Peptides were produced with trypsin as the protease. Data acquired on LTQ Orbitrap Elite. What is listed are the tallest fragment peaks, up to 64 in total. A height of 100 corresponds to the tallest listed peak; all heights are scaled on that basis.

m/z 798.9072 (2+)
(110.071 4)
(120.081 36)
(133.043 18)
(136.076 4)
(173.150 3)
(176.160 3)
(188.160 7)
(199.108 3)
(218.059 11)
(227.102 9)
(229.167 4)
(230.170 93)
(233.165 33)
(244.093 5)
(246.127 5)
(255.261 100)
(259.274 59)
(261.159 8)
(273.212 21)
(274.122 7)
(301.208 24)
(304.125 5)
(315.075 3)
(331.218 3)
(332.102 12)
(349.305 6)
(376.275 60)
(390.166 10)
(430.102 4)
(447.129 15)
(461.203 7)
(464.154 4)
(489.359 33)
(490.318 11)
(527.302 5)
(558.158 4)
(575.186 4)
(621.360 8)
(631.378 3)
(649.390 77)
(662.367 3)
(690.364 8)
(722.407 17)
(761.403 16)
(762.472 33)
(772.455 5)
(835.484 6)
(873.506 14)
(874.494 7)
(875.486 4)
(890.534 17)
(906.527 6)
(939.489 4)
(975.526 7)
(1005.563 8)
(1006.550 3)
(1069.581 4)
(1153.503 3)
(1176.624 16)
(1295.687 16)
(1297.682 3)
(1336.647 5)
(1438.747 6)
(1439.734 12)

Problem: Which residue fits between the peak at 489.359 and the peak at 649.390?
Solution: Delta = 160.031; match: cysteine (C) with carbamidomethylation (residue mass 160.031).

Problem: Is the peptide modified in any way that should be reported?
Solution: Yes. To report: carbamidomethylation on C3, carbamidomethylation on C9 and a TMT 6/10/11-plex tag on K11.

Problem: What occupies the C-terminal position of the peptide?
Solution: Lysine (K)

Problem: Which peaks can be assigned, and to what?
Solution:
376.28: y1
489.36: y2
649.39: y3
762.47: y4
890.53: y5
1005.56: y6
1176.62: y8
1336.65: y9
261.16: b2
631.38: y3-H2O
873.51: y5-NH3
233.17: a2
332.10: int. C[Carbamidomethyl]GN
447.13: int. C[Carbamidomethyl]GND
120.08: imm. F
133.04: imm. C(cam)
230.17: cleaved tag

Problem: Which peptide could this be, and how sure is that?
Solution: FLC[Carbamidomethyl]GNDQLC[Carbamidomethyl]IK[TMT6plex]
Assignment confidence: near certain
Competing matches: none